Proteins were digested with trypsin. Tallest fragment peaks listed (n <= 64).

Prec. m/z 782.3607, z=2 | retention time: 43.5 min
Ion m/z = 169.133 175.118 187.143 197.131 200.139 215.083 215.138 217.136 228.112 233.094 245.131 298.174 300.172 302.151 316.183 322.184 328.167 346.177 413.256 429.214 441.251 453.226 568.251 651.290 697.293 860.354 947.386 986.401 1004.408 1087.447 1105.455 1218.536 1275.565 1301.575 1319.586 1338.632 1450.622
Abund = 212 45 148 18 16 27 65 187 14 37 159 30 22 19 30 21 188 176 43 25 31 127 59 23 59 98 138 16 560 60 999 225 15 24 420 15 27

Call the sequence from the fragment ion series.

Neutral precursor mass: 1562.707 Da, from m/z 782.3607 at charge 2+.

Here is the y series, read from the C-terminus and starting from water plus a proton (19.018):
y1 175.118: +156.100 = R
y2 322.184: +147.066 = F
y3 453.226: +131.042 = M
y4 568.251: +115.025 = D
y5 697.293: +129.042 = E
y6 860.354: +163.061 = Y
y7 947.386: +87.032 = S
y8 1004.408: +57.022 = G
y9 1105.455: +101.047 = T
y10 1218.536: +113.081 = L/I
y11 1319.586: +101.050 = T
y12 1450.622: +131.036 = M
Between the last y ion and the whole peptide (MH+): 113.09 = L/I

The b-ion series, read from the N-terminus, with a start of 1.007 (one proton):
b2 245.131: +244.124 = a gap, perhaps F + P, or L/I + M
b3 346.177: +101.046 = T

The spectrum is assigned to LMTITGSYEDMFR, calculated mass 1562.711 Da. The masses do not tell L from I, so that choice is not read from the ladders.

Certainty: 99%
Fragment matches:
m/z 175.118: y1+
m/z 187.143: internal-TI-CO
m/z 215.083: internal-MT-H2O
m/z 215.138: internal-TI
m/z 217.136: a2+
m/z 233.094: internal-MT
m/z 245.131: b2+
m/z 298.174: internal-TIT-H2O
m/z 316.183: internal-TIT
m/z 322.184: y2+
m/z 328.167: b3-H2O+
m/z 346.177: b3+
m/z 441.251: b4-H2O+
m/z 453.226: y3+
m/z 568.251: y4+
m/z 651.290: y11-H2O++
m/z 697.293: y5+
m/z 860.354: y6+
m/z 947.386: y7+
m/z 986.401: y8-H2O+
m/z 1004.408: y8+
m/z 1087.447: y9-H2O+
m/z 1105.455: y9+
m/z 1218.536: y10+
m/z 1301.575: y11-H2O+
m/z 1319.586: y11+
m/z 1450.622: y12+